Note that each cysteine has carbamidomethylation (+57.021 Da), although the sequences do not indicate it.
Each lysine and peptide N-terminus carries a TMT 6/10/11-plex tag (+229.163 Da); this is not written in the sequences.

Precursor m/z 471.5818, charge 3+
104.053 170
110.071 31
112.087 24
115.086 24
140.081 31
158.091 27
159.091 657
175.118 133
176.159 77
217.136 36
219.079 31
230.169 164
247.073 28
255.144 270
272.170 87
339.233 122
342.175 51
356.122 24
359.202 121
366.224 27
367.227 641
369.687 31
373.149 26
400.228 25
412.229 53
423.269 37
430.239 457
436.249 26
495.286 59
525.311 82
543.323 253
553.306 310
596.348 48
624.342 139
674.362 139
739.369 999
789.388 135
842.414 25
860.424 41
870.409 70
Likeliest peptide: HWADMLASPR
Confidence in the match: high
Modified residues: only the fixed ones | Error: +0.2 ppm | Share of listed intensity explained: 93% | Source protein: C2 domain-containing protein (NEMVEDRAFT_v1g136185, A7SX17)
Ions assigned: {"175.118": "y1", "272.170": "y2", "359.202": "y3", "430.239": "y4", "543.323": "y5", "674.362": "y6", "789.388": "y7", "860.424": "y8", "367.227": "b1", "553.306": "b2", "624.342": "b3", "739.369": "b4", "870.409": "b5", "158.091": "y1-NH3", "255.144": "y2-NH3", "342.175": "y3-NH3", "412.229": "y4-H2O", "842.414": "y8-H2O", "339.233": "a1", "525.311": "a2", "596.348": "a3", "219.079": "internal DM-CO", "247.073": "internal DM", "373.149": "internal WAD", "104.053": "Imm-M", "110.071": "Imm-H", "112.087": "Imm-R-NH3", "159.091": "Imm-W", "230.169": "intact tag"}

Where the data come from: Sample from Nematostella vectensis. Experimental condition: material: decellularized mesoglea (extracellular matrix). Protein digestion was performed with trypsin. The instrument was Q Exactive.